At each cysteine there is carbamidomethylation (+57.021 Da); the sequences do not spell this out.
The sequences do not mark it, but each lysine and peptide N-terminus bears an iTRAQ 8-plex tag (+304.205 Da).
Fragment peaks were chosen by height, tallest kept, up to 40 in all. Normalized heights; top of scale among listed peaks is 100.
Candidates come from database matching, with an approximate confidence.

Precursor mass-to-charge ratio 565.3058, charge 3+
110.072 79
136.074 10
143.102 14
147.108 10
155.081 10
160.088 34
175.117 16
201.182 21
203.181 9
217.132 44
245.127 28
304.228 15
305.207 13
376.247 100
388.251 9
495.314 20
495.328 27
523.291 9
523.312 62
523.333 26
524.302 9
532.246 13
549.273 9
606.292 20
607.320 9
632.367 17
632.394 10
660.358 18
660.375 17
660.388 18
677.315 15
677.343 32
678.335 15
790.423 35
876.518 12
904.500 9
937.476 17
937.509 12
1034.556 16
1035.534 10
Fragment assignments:
  175.117 y1 +R
  549.273 y4 +PYN
  606.292 y5 +G
  677.343 y6 +A
  790.423 y7 +I
  937.476 y8 +F
  1034.556 y9 +P
  376.247 b1 +A
  523.312 b2 +F
  660.375 b3 +H
  904.500 b5 +PF
  532.246 y4-NH3
  495.328 a2
  632.394 a3
  155.081 internal GP
  217.132 internal PF-CO
  245.127 internal PF
  110.072 imm. H
  136.074 imm. Y
ID: AFHPFIAGPYNR 99%
Mods: only the fixed ones
Elemental formula: C74[13C]7H116N21[15N]O18
Share of listed intensity explained: 64%
Cleavages seen: 9 of 11
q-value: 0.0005
From protein: Vigilin (Hdlbp, Q8VDJ3)
Protein positions: 232-243
Measured neutral mass: 1692.896 Da
Order not shown by the fragments: P9-N11

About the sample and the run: The origin of the sample is Mus musculus. Conditions of this sample: material: cultured fibroblast cells; time: 24 h treatment; medium: DMEM with 10% fetal bovine serum; mixed in run: normal NIH-3T3 and Ras-transformed NIH-3T3 cells treated with vehicle (DMSO), geldanamycin, PU-H71 or pochoxime A. The proteins underwent trypsin digestion. The instrument was TripleTOF 5600.